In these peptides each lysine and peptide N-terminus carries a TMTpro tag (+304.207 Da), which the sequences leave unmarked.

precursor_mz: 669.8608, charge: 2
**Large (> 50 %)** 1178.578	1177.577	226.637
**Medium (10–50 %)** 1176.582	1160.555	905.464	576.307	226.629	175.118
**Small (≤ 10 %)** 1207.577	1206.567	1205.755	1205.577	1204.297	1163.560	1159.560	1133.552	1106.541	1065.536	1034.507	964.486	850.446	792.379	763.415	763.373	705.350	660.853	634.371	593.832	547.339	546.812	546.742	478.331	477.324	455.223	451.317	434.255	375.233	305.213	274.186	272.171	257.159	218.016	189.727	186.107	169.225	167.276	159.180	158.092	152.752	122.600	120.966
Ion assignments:
158.092,y1-NH3
175.118,y1
257.159,y2-NH3
274.186,y2
305.213,cleaved tag
375.233,y3
434.255,b1
547.339,b2
576.307,y5
634.371,b3
660.853,precursor-H2O^2
705.350,y6
763.415,b4
792.379,y7
850.446,b5
905.464,y8
964.486,b6
1065.536,b7
Ranking:
1. ELSESNTVR, 99%
PTMs: only the fixed ones
Theoretical neutral mass: 1337.7111 Da
Precursor mass error: -3.1 ppm
Share of listed intensity explained: 26%
From protein: Titin (Ttn, A2ASS6)
Precursor neutral mass: 1337.707 Da
Order not shown by the fragments: none

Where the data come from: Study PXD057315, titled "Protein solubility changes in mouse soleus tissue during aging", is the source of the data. Source species: Mus musculus. Conditions of this sample: run type: fraction series; material: soleus muscle; fraction: 30. Cleavage enzyme: trypsin. Peptides were fragmented with HCD and the spectra were recorded on Orbitrap Exploris 480.